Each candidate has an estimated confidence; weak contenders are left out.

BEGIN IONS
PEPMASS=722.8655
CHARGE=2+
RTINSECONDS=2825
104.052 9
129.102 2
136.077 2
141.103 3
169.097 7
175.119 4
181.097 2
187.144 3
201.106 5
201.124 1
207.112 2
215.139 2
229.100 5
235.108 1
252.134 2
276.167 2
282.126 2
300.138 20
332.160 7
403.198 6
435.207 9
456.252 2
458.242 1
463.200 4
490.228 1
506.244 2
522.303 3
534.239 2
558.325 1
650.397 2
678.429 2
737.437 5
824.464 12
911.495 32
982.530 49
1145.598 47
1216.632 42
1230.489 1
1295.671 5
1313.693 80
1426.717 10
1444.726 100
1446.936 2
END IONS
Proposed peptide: MPAYASSSKFVTR (secure)
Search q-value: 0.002 | From protein: Immunoglobulin mu Fc receptor (FCMR, O60667) | Location: 150-162 | Species: Homo sapiens | Neutral mass: 1443.716 Da | Residues the ladder does not order: F10-V11
Matched peaks: 175.119 = y1, 276.167 = y2, 522.303 = y4, 650.397 = y5, 737.437 = y6, 824.464 = y7, 911.495 = y8, 456.252 = y8^2+, 982.530 = y9, 1145.598 = y10, 1216.632 = y11, 1313.693 = y12, 229.100 = b2, 300.138 = b3, 463.200 = b4, 534.239 = b5, 1295.671 = y12-H2O, 282.126 = b3-H2O, 201.106 = a2, 435.207 = a4, 506.244 = a5, 1444.726 = precursor, 141.103 = internal PA-CO, 169.097 = internal PA, 201.124 = internal VT, 207.112 = internal AY-CO, 235.108 = internal AY, 332.160 = internal PAY, 403.198 = internal PAYA, 490.228 = internal PAYAS, 104.052 = imm M, 136.077 = imm Y

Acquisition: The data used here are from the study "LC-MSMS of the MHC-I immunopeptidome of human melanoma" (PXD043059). Source species: Homo sapiens. Sample details: extract: MHC class I immunoprecipitated peptides. Data were acquired on peptides that had not been treated with a protease. The instrument was orbitrap.